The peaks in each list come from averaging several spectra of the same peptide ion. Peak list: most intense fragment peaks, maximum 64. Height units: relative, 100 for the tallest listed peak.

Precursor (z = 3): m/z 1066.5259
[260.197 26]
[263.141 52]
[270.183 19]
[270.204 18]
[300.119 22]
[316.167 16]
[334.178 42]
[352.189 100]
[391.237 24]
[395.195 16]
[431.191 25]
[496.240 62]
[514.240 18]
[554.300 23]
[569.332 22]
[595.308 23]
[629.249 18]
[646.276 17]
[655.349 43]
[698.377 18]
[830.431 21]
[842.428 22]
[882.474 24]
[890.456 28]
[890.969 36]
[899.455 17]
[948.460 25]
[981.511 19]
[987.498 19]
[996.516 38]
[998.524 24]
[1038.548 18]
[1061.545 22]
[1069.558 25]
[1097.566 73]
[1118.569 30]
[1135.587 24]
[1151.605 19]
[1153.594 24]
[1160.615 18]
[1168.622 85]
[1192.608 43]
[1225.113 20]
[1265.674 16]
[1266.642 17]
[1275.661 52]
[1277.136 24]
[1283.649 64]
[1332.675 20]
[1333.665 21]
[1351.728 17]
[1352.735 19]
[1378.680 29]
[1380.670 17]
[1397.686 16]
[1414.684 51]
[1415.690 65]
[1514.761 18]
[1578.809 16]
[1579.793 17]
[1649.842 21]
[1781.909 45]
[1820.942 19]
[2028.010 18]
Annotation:
260.197  y2 +LK
391.237  y3 +M
554.300  y4 +Y
655.349  y5 +T
270.183  b3 +AVV
569.332  b6 +EGL
698.377  b7 +E
842.428  b9 +GS
1266.642  b13
1781.909  b18
1151.605  b12-H2O
Best candidate: AVVEGLEGSLN(+0.98)VPVSETVMWTN(+0.98)N(+0.98)ITYMLK
Estimated probability: 90%
Calculated mass: 3196.5560 Da; Backbone bonds with an ion: 10 of 28; Protein match: Ferrienterobactin receptor (fepA, P05825); Location: 583-611; Order not shown by the fragments: A1-V3, E4-L6, G8-S9, L10-P13, V14-V18, M19-I24, L28-K29

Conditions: Material from Escherichia coli was analysed. The peptide ions were fragmented by HCD.